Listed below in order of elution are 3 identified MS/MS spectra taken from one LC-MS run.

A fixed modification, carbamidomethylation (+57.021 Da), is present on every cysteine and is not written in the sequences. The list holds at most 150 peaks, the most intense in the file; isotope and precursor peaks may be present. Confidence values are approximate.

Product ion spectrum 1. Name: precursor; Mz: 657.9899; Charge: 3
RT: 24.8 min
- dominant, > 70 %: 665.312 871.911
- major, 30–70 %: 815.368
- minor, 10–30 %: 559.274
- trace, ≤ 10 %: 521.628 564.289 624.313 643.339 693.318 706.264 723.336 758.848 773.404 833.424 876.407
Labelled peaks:
ion	m/z
y8(2+)	559.274
y10(2+)	665.312
y13(2+)	815.368
y14(2+)	871.911
b6	643.339
Call: TKLNADPDREFYSYPR
How sure: highly likely, 90%
Formula: C88H130N24O28
Mass error: -0.4 ppm
Matched intensity: 86%
Backbone bonds with an ion: 4 of 15

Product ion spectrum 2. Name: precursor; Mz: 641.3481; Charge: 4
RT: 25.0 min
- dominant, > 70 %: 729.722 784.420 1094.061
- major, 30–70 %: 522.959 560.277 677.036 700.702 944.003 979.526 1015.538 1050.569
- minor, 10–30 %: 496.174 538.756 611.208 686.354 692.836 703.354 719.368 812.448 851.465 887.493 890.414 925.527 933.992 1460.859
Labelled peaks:
ion	m/z
y15(2+)	851.465
y17(2+)	944.003
y18(2+)	979.526
y19(3+)	677.036
y20(2+)	1050.569
y20(3+)	700.702
y21(2+)	1094.061
y21(3+)	729.722
Call: LVYSAAANASHNKGFKETNLVISK
How sure: highly likely, 90%
Formula: C114H184N32O35
Mass error: +1.2 ppm
Matched intensity: 48%
Backbone bonds with an ion: 6 of 23

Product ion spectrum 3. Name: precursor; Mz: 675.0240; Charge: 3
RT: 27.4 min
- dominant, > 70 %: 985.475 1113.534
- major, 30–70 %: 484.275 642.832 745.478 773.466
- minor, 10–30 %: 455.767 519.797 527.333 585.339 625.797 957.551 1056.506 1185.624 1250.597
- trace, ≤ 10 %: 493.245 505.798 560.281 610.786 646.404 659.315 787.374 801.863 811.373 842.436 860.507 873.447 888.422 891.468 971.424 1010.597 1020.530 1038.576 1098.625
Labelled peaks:
ion	m/z
y5	659.315
y6	787.374
y7	888.422
y8	985.475
y8(2+)	493.245
y9	1056.506
y10	1113.534
y11	1250.597
y11(2+)	625.797
b5	527.333
b7	773.466
b8(2+)	455.767
b9(2+)	484.275
b10	1038.576
b10(2+)	519.797
a7	745.478
a10	1010.597
Call: RGTIVFVHGAPTQSFSYR
How sure: highly likely, 90%
Formula: C92H139N27O25
Mass error: +3.3 ppm
Matched intensity: 73%
Backbone bonds with an ion: 8 of 17

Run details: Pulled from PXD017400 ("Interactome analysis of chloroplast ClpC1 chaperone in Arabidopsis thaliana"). The biological source of the sample is Arabidopsis thaliana. The peptides result from digestion with trypsin. Instrument | Q Exactive.